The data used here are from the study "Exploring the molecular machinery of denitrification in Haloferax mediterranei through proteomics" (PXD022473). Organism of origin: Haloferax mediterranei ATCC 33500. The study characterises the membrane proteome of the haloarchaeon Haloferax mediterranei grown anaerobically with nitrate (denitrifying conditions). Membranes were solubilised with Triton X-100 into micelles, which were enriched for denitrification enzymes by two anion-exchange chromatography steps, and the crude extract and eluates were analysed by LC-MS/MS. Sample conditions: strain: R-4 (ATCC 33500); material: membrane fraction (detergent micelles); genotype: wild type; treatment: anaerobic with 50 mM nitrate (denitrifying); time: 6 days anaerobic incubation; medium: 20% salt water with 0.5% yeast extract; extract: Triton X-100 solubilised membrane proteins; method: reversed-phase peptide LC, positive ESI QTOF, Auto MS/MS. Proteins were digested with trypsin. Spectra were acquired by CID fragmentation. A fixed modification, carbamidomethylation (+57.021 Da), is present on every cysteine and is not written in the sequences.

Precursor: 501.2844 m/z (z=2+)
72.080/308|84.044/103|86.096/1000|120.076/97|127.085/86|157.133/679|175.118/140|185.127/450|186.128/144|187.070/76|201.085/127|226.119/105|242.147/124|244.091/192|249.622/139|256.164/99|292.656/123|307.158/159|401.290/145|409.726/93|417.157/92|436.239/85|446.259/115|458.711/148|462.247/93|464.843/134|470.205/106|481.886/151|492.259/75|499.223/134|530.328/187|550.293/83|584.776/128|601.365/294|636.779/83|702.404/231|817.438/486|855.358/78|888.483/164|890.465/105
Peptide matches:
1. LADTAELLR [very high, 99%]
Theoretical neutral mass: 1000.5553 Da
Precursor mass error: -1.1 ppm
Bond coverage: 6 of 8
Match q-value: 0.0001
Source protein: LLM class flavin-dependent oxidoreductase (HFX_6363, I3RB74)
Residues: 131-139
Order taken from the database: D3-T4
Ion assignments: 84.044 [Imm-E-H2O]; 86.096 [Imm-L/I]; 157.133 [a2]; 175.118 [y1]; 185.127 [b2]; 187.070 [internal AD]; 201.085 [internal AE]; 401.290 [y3]; 417.157 [internal DTAE]; 530.328 [y4]; 601.365 [y5]; 817.438 [y7]; 888.483 [y8]